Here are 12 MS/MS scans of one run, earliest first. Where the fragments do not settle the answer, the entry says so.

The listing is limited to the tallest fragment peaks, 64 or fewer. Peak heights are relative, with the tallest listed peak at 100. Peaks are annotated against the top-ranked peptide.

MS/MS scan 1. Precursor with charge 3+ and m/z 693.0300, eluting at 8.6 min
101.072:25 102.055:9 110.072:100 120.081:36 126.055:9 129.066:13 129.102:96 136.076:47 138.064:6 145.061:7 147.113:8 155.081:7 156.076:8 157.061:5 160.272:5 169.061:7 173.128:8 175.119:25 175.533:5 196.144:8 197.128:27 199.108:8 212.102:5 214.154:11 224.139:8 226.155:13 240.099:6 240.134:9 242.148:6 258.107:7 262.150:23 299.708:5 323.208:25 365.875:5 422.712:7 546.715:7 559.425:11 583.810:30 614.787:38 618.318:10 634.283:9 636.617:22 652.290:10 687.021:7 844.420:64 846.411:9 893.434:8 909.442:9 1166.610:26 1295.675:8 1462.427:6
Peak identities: 101.072 [a1] | 102.055 [immonium E] | 175.119 [y1] | 214.154 [a2] | 224.139 [b2-18] | 242.148 [b2] | 262.150 [y2] | 323.208 [int PPK] | 422.712 [y7^2] | 583.810 [y10^2] | 618.318 [y5] | 687.021 [parent-17^3] | 844.420 [y7] | 893.434 [b8-17] | 909.442 [y16-17^2] | 1166.610 [y10] | 1295.675 [y11]
Plausible peptides:
* QLQGPEKEPPKPEQVESR selected as M+1, 90%
Chemical formula: C89H146N26O31
From protein: Perilipin-3 (PLIN3, O60664)
Measured neutral mass: 2076.068 Da (M+1 peak)

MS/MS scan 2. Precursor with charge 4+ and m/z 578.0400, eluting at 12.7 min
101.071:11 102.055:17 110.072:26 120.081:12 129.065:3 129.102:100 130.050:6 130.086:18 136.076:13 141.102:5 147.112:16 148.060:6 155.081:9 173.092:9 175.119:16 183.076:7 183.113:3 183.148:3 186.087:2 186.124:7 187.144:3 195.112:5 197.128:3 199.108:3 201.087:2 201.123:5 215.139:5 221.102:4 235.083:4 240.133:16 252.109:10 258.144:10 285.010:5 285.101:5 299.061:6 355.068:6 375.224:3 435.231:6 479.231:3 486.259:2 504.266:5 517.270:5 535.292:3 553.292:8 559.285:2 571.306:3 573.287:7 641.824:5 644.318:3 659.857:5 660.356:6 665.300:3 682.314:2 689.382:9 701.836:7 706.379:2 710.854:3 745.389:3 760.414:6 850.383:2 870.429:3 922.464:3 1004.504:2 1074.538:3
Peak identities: 101.071 [immonium Q] | 102.055 [a1] | 110.072 [immonium H] | 129.102 [y1-18] | 130.086 [y1-17] | 147.112 [y1] | 173.092 [a2] | 183.076 [b2-18] | 201.087 [b2] | 221.102 [b4-17^2] | 258.144 [y2-18] | 375.224 [y3] | 486.259 [y4-18] | 504.266 [y4] | 553.292 [b5-18] | 571.306 [b5] | 573.287 [y11^2] | 641.824 [y12^2] | 689.382 [y6] | 760.414 [y7] | 1074.538 [y10]
Plausible peptides:
* EAEKLGQGVN[Deamidated]HAADQAGKEVEK, 55%
* EAEKLGQ[Deamidated]GVNHAADQAGKEVEK, 30%
* none of these, 15%
The site of the modification is ambiguous.
From protein: Suprabasin (SBSN, Q6UWP8)
Measured neutral mass: 2308.131 Da

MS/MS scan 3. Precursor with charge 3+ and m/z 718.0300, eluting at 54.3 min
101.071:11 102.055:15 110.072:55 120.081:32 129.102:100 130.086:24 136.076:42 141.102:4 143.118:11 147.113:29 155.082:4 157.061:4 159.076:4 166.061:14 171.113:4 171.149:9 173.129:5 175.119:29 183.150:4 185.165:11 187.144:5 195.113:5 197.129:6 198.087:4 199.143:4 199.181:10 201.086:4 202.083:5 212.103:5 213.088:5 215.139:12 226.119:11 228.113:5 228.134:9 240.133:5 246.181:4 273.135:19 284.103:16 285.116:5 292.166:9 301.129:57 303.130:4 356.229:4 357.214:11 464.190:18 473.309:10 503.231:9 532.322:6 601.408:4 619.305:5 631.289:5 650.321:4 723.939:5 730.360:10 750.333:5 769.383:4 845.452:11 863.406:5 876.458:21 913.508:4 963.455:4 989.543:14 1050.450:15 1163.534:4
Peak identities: 101.071 [immonium Q] | 102.055 [immonium E] | 110.072 [immonium H] | 129.102 [y1-18] | 130.086 [y1-17] | 136.076 [immonium Y] | 147.113 [y1] | 201.086 [int EA] | 228.134 [int VQ] | 246.181 [y2] | 273.135 [a2] | 292.166 [int YK] | 301.129 [b2] | 356.229 [y3-18] | 357.214 [y3-17] | 464.190 [b3] | 473.309 [y4] | 876.458 [y7] | 989.543 [y8] | 1050.450 [b8] | 1163.534 [b9]
Plausible peptides:
* YHYKEEAEIIC[Carbamidomethyl]DKVQVK, 99%
Chemical formula: C96H150N24O30S
From protein: N-acylneuraminate-9-phosphatase (NANP, Q8TBE9)
Measured neutral mass: 2151.068 Da

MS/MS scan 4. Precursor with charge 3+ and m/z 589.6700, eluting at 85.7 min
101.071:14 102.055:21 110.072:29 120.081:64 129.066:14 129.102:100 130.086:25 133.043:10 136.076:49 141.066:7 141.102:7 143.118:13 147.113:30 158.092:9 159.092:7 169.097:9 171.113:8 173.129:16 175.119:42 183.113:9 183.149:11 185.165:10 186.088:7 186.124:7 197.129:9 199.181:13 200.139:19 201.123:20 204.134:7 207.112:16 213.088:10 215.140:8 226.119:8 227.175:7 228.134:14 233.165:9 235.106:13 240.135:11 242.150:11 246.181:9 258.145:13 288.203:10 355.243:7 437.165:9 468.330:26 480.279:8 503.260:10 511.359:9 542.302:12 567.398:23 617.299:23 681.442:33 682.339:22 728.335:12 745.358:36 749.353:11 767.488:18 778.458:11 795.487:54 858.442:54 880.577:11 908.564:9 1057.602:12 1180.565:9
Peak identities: 101.071 [immonium Q] | 102.055 [immonium E] | 120.081 [b2-17^2] | 158.092 [y1-17] | 175.119 [y1] | 355.243 [b3] | 468.330 [b4] | 503.260 [y4] | 567.398 [b5] | 617.299 [y5] | 681.442 [b6] | 728.335 [y6-17] | 745.358 [y6] | 767.488 [a7] | 778.458 [b7-17] | 795.487 [b7] | 858.442 [y7] | 880.577 [a8] | 908.564 [b8]
Plausible peptides:
* RVVLVNNILQNAQER selected as M+1, 90%
Chemical formula: C75H132N26O23
From protein: SNARE-associated protein Snapin (SNAPIN, O95295)
Measured neutral mass: 1765.988 Da (M+1 peak)

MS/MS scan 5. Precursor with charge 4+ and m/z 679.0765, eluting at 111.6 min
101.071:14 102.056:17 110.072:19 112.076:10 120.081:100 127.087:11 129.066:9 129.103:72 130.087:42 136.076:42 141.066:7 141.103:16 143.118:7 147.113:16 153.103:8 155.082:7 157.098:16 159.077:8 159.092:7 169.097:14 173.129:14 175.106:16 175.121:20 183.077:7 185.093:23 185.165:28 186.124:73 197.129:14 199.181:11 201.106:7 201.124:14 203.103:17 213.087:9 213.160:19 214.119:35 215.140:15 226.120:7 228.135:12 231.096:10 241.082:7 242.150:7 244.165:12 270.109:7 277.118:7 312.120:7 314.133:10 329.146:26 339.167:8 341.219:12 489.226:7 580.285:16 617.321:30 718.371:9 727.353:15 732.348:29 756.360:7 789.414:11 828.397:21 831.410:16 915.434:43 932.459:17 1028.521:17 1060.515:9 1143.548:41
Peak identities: 101.071 [immonium Q] | 102.056 [immonium E] | 120.081 [immonium F] | 129.103 [y1-18] | 130.087 [y1-17] | 147.113 [y1] | 175.106 [a2] | 185.093 [b2-18] | 203.103 [b2] | 314.133 [b3-18] | 489.226 [y12^3] | 617.321 [y5] | 732.348 [y6] | 831.410 [y7] | 915.434 [y8-17] | 932.459 [y8] | 1060.515 [y9]
Plausible peptides:
* TTEINFKVGEEFEEQTVDGRPC[Carbamidomethyl]K, 90%
Chemical formula: C116H181N31O42S
From protein: Cellular retinoic acid-binding protein 2 (CRABP2, P29373)
Measured neutral mass: 2712.277 Da

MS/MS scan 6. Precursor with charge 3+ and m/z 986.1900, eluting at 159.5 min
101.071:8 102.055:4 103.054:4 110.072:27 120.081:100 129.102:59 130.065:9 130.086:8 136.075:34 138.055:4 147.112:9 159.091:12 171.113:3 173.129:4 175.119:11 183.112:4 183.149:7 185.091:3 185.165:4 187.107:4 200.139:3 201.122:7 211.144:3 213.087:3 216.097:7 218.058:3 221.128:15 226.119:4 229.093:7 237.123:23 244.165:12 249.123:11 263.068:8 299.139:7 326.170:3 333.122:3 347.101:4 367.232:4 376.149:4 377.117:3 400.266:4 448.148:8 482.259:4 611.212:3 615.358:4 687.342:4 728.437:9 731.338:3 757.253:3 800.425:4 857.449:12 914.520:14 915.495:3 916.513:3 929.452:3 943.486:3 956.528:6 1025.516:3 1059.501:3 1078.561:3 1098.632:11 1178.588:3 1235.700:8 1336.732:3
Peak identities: 101.071 [immonium Q] | 102.055 [immonium E] | 110.072 [immonium H] | 120.081 [immonium F] | 129.102 [y1-18] | 130.086 [y1-17] | 147.112 [y1] | 159.091 [immonium W] | 171.113 [int LG] | 187.107 [int VS] | 216.097 [int SQ] | 218.058 [int GC[Carbamidomethyl]] | 221.128 [int FT-28] | 249.123 [int FT] | 347.101 [int GC[Carbamidomethyl]E] | 400.266 [y3] | 615.358 [y5] | 687.342 [b6] | 728.437 [y6] | 800.425 [b7] | 857.449 [b8] | 914.520 [y7] | 929.452 [b17^2] | 956.528 [b9] | 1078.561 [y19^2] | 1098.632 [y9] | 1235.700 [y10] | 1336.732 [y11]
Plausible peptides:
* KLGC[Carbamidomethyl]EVLGVSVDSQFTHLAWINTPRK selected as M+1, 90%
Chemical formula: C132H211N37O38S
From protein: Peroxiredoxin-2 (PRDX2, P32119)
Measured neutral mass: 2955.548 Da (M+1 peak)

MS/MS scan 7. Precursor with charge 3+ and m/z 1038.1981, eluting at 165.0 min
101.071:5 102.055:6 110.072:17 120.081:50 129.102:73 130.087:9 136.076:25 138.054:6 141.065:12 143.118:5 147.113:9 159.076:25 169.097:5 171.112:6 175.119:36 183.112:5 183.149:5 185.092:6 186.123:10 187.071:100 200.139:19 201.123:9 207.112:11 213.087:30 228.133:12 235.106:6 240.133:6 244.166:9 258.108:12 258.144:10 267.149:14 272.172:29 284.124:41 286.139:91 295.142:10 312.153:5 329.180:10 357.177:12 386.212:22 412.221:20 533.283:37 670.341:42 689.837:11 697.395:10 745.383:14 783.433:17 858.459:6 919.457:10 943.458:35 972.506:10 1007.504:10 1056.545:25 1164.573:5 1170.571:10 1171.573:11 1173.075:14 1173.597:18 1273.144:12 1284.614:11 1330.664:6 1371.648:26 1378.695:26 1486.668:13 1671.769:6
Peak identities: 102.055 [immonium E] | 110.072 [immonium H] | 120.081 [immonium F] | 143.118 [int VA-28] | 159.076 [a2] | 169.097 [int AP] | 171.112 [int VA] | 175.119 [y1] | 185.092 [int PD-28] | 186.123 [int GK] | 187.071 [b2] | 200.139 [int AK] | 207.112 [int SF-28] | 213.087 [int PD] | 228.133 [int LN] | 235.106 [int SF] | 258.144 [a3] | 267.149 [y4^2] | 272.172 [y2] | 284.124 [int APD] | 286.139 [b3] | 329.180 [a4] | 357.177 [b4] | 386.212 [y3] | 412.221 [int PDAK] | 533.283 [y4] | 670.341 [y5] | 783.433 [y6] | 943.458 [y7] | 1056.545 [y8] | 1164.573 [y20-17^2] | 1170.571 [y9] | 1171.573 [y9 M+1] | 1173.075 [y20^2] | 1284.614 [y10] | 1371.648 [y11] | 1378.695 [y24^2] | 1486.668 [y12] | 1671.769 [y14]
Plausible peptides:
* GEVAPDAKSFVLNLGKDSNNLC[Carbamidomethyl]LHFNPR, 99%
Chemical formula: C136H214N40O42S
From protein: Galectin-1 (LGALS1, P09382)
Measured neutral mass: 3111.572 Da

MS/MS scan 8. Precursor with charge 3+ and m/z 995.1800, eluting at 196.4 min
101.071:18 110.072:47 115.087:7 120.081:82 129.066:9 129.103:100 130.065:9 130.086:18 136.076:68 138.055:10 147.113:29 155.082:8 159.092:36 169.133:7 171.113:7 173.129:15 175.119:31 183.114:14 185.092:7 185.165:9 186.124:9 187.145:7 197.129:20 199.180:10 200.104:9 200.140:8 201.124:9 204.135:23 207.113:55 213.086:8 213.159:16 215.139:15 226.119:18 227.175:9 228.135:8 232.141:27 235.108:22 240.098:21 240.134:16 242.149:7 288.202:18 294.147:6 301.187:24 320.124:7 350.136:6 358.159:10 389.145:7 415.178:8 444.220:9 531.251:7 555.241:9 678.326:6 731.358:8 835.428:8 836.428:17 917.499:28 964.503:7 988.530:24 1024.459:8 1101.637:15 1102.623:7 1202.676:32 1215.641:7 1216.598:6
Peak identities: 101.071 [immonium Q] | 120.081 [immonium F] | 129.103 [y1-18] | 130.086 [y1-17] | 147.113 [y1] | 186.124 [y2-18] | 204.135 [y2] | 207.113 [a2] | 235.108 [b2] | 320.124 [int FDG] | 350.136 [b3] | 389.145 [b4-18] | 917.499 [y8] | 1101.637 [y10] | 1202.676 [y11]
Plausible peptides:
* SFDGFSSAQKNQEQLLTLASILREDGK selected as M+1, 85%
* none of these, 15%
Chemical formula: C129H208N36O45
From protein: Heme-binding protein 2 (HEBP2, Q9Y5Z4)
Measured neutral mass: 2982.518 Da (M+1 peak)

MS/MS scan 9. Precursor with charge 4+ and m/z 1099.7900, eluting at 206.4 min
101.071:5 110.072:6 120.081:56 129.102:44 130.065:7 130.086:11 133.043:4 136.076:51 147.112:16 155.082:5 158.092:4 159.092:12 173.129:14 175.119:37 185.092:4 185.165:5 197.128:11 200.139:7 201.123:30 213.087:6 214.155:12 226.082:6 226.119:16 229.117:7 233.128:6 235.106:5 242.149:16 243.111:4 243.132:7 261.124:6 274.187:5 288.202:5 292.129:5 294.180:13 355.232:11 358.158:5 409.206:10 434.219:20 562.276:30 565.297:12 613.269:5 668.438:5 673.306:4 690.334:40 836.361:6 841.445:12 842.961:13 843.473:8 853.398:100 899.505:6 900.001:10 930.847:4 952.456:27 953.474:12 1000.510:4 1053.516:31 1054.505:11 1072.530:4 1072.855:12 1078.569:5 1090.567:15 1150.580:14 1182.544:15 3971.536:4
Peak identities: 101.071 [immonium Q] | 120.081 [immonium F] | 133.043 [immonium C(cam)] | 136.076 [immonium Y] | 158.092 [y1-17] | 173.129 [int TV-28] | 175.119 [y1] | 185.092 [int DP-28] | 200.139 [b2] | 201.123 [int TV] | 213.087 [int DP] | 214.155 [int QL-28] | 226.119 [int PQ] | 233.128 [int PY-28] | 242.149 [int QL] | 243.132 [int IE] | 261.124 [int PY] | 274.187 [y2] | 292.129 [int YQ] | 355.232 [int QLI] | 358.158 [int IED] | 434.219 [y3] | 562.276 [y4] | 668.438 [b6] | 673.306 [y5-17] | 690.334 [y5] | 836.361 [y6-17] | 842.961 [b15^2] | 853.398 [y6] | 899.505 [b16^2] | 900.001 [b16^2 M+1] | 952.456 [y7] | 1053.516 [y8] | 1090.567 [b10] | 1182.544 [y9]
Plausible peptides:
* AKIELLGSYDPQKQLIIEDPYYGNDSDFETVYQQC[Carbamidomethyl]VR selected as M+1, 85%
* none of these, 15%
Chemical formula: C196H296N48O65S
From protein: Low molecular weight phosphotyrosine protein phosphatase (ACP1, P24666)
Measured neutral mass: 4395.131 Da (M+1 peak)

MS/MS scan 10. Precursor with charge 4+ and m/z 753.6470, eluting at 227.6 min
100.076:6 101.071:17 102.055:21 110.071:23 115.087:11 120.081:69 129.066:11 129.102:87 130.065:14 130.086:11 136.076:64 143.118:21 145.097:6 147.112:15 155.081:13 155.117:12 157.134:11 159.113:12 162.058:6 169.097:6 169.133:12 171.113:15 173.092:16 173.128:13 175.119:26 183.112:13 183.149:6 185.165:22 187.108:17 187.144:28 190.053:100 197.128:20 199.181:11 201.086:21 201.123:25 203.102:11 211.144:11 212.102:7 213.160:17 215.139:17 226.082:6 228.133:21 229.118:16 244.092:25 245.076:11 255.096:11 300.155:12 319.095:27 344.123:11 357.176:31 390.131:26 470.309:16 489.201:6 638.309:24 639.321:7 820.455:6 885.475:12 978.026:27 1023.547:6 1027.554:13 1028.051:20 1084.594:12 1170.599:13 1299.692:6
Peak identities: 101.071 [immonium Q] | 102.055 [immonium E] | 120.081 [immonium F] | 129.102 [y1-18] | 130.086 [y1-17] | 147.112 [y1] | 162.058 [a1] | 173.092 [y3-18^2] | 190.053 [b1] | 255.096 [b2-64] | 300.155 [int EAV] | 319.095 [b2] | 357.176 [int LNE] | 390.131 [b3] | 489.201 [b4] | 638.309 [y5] | 820.455 [y13^2] | 978.026 [y16^2] | 1023.547 [y8] | 1027.554 [y17^2] | 1028.051 [y17^2 M+1] | 1170.599 [y9]
Plausible peptides:
* [Acetyl]-M[Oxidation]EAVLNELVSVEDLLKFEKKFQSEK, 90%
Chemical formula: C135H219N31O44S
From protein: Mitochondrial fission 1 protein (FIS1, Q9Y3D6)
Measured neutral mass: 3010.559 Da

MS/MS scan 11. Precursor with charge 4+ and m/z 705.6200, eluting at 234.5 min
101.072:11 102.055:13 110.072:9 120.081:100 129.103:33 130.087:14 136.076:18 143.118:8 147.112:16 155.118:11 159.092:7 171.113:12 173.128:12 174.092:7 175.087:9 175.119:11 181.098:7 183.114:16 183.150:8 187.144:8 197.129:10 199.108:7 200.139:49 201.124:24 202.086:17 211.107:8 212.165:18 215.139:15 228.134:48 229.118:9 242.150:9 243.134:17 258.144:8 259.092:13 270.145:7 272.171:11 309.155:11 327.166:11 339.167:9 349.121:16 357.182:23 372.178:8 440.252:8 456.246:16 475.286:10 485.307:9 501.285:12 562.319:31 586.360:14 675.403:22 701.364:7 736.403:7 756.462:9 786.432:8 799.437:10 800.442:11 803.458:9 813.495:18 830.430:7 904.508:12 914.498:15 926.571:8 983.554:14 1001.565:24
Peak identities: 101.072 [immonium Q] | 102.055 [immonium E] | 120.081 [immonium F] | 129.103 [y1-18] | 130.087 [y1-17] | 147.112 [y1] | 171.113 [int PT-28] | 173.128 [int IS-28] | 181.098 [int PT-18] | 183.114 [int IS-18] | 199.108 [int PT] | 200.139 [a2] | 201.124 [int IS] | 211.107 [b2-17] | 215.139 [int LE-28] | 228.134 [b2] | 229.118 [int EV] | 242.150 [int QI] | 243.134 [int LE] | 258.144 [y2-17] | 259.092 [int EE] | 309.155 [int PTQ-18] | 327.166 [int PTQ] | 339.167 [b3-18] | 357.182 [b3] | 372.178 [int IEE] | 440.252 [int LPTQ] | 456.246 [b4] | 475.286 [y4] | 501.285 [y9^2] | 562.319 [y5] | 675.403 [y6] | 786.432 [y7-17] | 803.458 [y7] | 830.430 [b7] | 904.508 [y8] | 983.554 [y9-18] | 1001.565 [y9]
Plausible peptides:
* NLEVLNFFNNQIEELPTQISSLQK selected as M+1, 40%
* NLEVLNFFNN[Deamidated]QIEELPTQISSLQK, 15%
* NLEVLNFFN[Deamidated]NQIEELPTQISSLQK, 15%
* NLEVLNFFNNQ[Deamidated]IEELPTQISSLQK, 10%
* none of these, 20%
From protein: Ras suppressor protein 1 (RSU1, Q15404)
Measured neutral mass: 2818.451 Da (M+1 peak)

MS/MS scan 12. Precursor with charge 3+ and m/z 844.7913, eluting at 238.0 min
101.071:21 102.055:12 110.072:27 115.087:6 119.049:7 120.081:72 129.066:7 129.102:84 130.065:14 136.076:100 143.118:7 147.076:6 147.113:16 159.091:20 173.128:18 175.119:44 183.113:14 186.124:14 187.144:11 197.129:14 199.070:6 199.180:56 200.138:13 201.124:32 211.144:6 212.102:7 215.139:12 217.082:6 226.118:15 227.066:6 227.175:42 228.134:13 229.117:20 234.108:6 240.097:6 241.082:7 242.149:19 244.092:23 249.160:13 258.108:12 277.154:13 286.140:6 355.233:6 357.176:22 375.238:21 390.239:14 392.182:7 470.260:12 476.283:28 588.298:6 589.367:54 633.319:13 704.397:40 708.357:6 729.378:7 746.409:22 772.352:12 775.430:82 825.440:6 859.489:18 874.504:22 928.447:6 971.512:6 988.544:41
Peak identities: 101.071 [immonium Q] | 102.055 [immonium E] | 136.076 [immonium Y] | 173.128 [int SL-28] | 175.119 [y1] | 183.113 [int SL-18] | 187.144 [int LT-28] | 197.129 [int LT-18] | 199.180 [a2] | 200.138 [int LN-28] | 201.124 [int SL] | 215.139 [int LT] | 227.175 [b2] | 228.134 [int LN] | 229.117 [int LN[Deamidated]] | 240.097 [int QE-18] | 242.149 [int QL] | 244.092 [int N[Deamidated]Q] | 249.160 [int IY-28] | 258.108 [int QE] | 277.154 [int IY] | 286.140 [int VAD] | 355.233 [int QLL] | 357.176 [int LN[Deamidated]Q] | 375.238 [y3] | 390.239 [b3] | 392.182 [int YLN[Deamidated]] | 470.260 [int LN[Deamidated]QL] | 476.283 [y4] | 589.367 [y5] | 704.397 [y6] | 708.357 [y13-17^2] | 729.378 [b6-17] | 746.409 [b6] | 775.430 [y7] | 859.489 [b7] | 874.504 [y8] | 971.512 [y9-17] | 988.544 [y9]
Plausible peptides:
* IIYLN[Deamidated]QLLQEDSLNVADLTSLR, 50%
* IIYLNQ[Deamidated]LLQEDSLNVADLTSLR, 45%
The site of the modification is ambiguous.
From protein: Proteasome activator complex subunit 2 (PSME2, Q9UL46)
Measured neutral mass: 2531.352 Da

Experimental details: The sample comes from Homo sapiens. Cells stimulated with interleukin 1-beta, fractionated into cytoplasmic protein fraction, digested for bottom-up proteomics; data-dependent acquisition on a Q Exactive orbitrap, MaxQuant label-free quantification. Sample details: material: primary fibroblasts; treatment: interleukin 1-beta; extract: cytoplasmic fraction; method: Q Exactive, data-dependent, label-free. Digestion was done with trypsin. Fragmentation technique: HCD.